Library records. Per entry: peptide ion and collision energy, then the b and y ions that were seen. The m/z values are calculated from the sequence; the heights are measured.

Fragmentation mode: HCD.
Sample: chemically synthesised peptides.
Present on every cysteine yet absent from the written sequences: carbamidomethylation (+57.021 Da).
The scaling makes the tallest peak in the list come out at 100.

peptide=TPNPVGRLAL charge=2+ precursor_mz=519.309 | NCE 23
132.102 (5) (y1)
199.108 (45) (b2)
203.139 (5) (y2)
313.151 (16) (b3)
314.711 (1) (y6++)
361.701 (1) (b7++)
363.237 (18) (y7++)
410.203 (2) (b4)
418.243 (6) (b8++)
420.259 (78) (y8++)
453.761 (42) (b9++)
468.785 (77) (y9++)
472.324 (2) (y4)
509.272 (8) (b5)
529.346 (22) (y5)
628.414 (9) (y6)
722.394 (2) (b7)
725.467 (100) (y7)
835.478 (3) (b8)
839.510 (36) (y8)
906.516 (4) (b9)
936.562 (1) (y9)

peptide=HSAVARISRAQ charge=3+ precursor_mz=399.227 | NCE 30
147.076 (6) (y1)
218.114 (3) (y2)
225.098 (8) (b2)
296.135 (2) (b3)
311.675 (2) (b6++)
374.215 (2) (y3)
395.204 (3) (b4)
401.238 (2) (y7++)
450.772 (3) (y8++)
461.247 (5) (y4)
486.291 (24) (y9++)
529.807 (100) (y10++)
574.331 (6) (y5)

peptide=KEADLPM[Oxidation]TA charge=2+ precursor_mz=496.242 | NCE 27
191.103 (50) (y2)
258.145 (3) (b2)
327.676 (33) (b6++)
329.182 (5) (b3)
338.138 (6) (y3)
401.194 (35) (b7++)
435.191 (56) (y4)
444.209 (14) (b4)
451.718 (15) (b8++)
548.275 (5) (y5)
557.293 (100) (b5)
654.346 (10) (b6)
801.381 (53) (b7)
902.429 (4) (b8)

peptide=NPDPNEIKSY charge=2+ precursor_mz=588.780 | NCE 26
182.081 (16) (y1)
212.103 (54) (b2)
269.113 (49) (y2)
327.130 (26) (b3)
397.208 (39) (y3)
424.183 (2) (b4)
425.719 (28) (y7++)
454.727 (2) (b8++)
483.232 (19) (y8++)
498.243 (13) (b9++)
510.292 (20) (y4)
531.759 (89) (y9++)
538.226 (1) (b5)
639.335 (5) (y5)
667.268 (12) (b6)
753.378 (6) (y6)
780.352 (27) (b7)
850.430 (100) (y7)
908.447 (18) (b8)
965.457 (19) (y8)
995.479 (3) (b9)
1062.510 (3) (y9)

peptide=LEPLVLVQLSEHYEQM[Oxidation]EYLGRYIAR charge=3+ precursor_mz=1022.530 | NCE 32
175.119 (36) (y1)
243.134 (100) (b2)
340.187 (38) (b3)
368.217 (4) (y6++)
453.271 (38) (b4)
506.290 (11) (y8++)
552.339 (55) (b5)
570.812 (4) (y9++)
665.423 (28) (b6)
764.492 (11) (b7)
854.412 (13) (y13++)
922.941 (28) (y14++)
987.462 (13) (y15++)
1011.573 (11) (y8)
1030.978 (53) (y16++)
1087.520 (49) (y17++)
1151.550 (72) (y18++)
1201.084 (72) (y19++)
1257.626 (62) (y20++)
1307.160 (28) (y21++)
1363.702 (9) (y22++)
1412.229 (15) (y23++)

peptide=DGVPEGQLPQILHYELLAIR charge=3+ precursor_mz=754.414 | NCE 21
173.056 (3) (b2)
272.124 (24) (b3)
733.430 (9) (y12++)
789.972 (3) (y13++)
882.512 (9) (y15++)
947.033 (3) (y16++)
995.560 (100) (y17++)

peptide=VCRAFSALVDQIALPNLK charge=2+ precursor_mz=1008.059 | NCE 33
147.113 (13) (y1)
260.106 (3) (b2)
260.197 (13) (y2)
374.240 (4) (y3)
416.207 (3) (b3)
471.293 (100) (y4)
487.245 (2) (b4)
502.771 (9) (b9++)
560.284 (11) (b10++)
584.377 (13) (y5)
624.314 (20) (b11++)
634.313 (3) (b5)
655.414 (9) (y6)
680.856 (6) (b12++)
716.374 (4) (b13++)
721.345 (2) (b6)
792.382 (6) (b7)
896.556 (3) (y8)
905.466 (13) (b8)
1004.535 (12) (b9)
1011.583 (3) (y9)
1119.562 (39) (b10)
1247.620 (15) (b11)
1360.704 (8) (b12)
1431.741 (25) (b13)
1544.825 (46) (b14)

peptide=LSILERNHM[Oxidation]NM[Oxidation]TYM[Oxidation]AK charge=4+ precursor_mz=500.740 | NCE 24
201.123 (8) (b2)
519.209 (2) (y8++)
528.249 (1) (y4)
562.918 (12) (y13+++)
594.937 (5) (b14+++)
600.613 (48) (y14+++)
629.296 (2) (y5)
629.623 (100) (y15+++)
787.331 (1) (y12++)
843.873 (3) (y13++)

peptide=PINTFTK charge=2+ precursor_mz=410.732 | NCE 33
147.113 (72) (y1)
211.144 (28) (b2)
248.160 (67) (y2)
325.187 (22) (b3)
395.229 (40) (y3)
426.235 (16) (b4)
496.277 (32) (y4)
610.320 (100) (y5)
723.404 (82) (y6)

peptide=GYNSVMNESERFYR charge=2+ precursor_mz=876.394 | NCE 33
175.119 (100) (y1)
221.092 (49) (b2)
335.135 (33) (b3)
338.182 (18) (y2)
422.167 (42) (b4)
485.251 (38) (y3)
493.738 (5) (y7++)
521.235 (14) (b5)
550.760 (11) (y8++)
616.280 (22) (y9++)
634.272 (5) (b11++)
641.352 (38) (y4)
652.276 (4) (b6)
665.814 (22) (y10++)
709.330 (30) (y11++)
766.352 (43) (y12++)
847.883 (13) (y13++)
857.426 (32) (y6)
895.361 (4) (b8)
986.469 (4) (y7)
1100.512 (11) (y8)
1231.552 (26) (y9)
1267.537 (11) (b11)
1330.621 (7) (y10)
1414.606 (8) (b12)
1577.669 (29) (b13)

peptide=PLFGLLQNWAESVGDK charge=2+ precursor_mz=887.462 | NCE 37
147.113 (19) (y1)
211.144 (100) (b2)
262.140 (14) (y2)
319.161 (50) (y3)
358.213 (17) (b3)
415.234 (45) (b4)
418.230 (26) (y4)
505.262 (56) (y5)
528.318 (28) (b5)
634.304 (34) (y6)
641.402 (8) (b6)
705.341 (43) (y7)
769.461 (6) (b7)
883.504 (5) (b8)
891.421 (25) (y8)
1005.464 (31) (y9)
1069.583 (2) (b9)
1133.522 (19) (y10)
1246.606 (21) (y11)
1359.690 (4) (y12)
1416.712 (11) (y13)
1563.780 (8) (y14)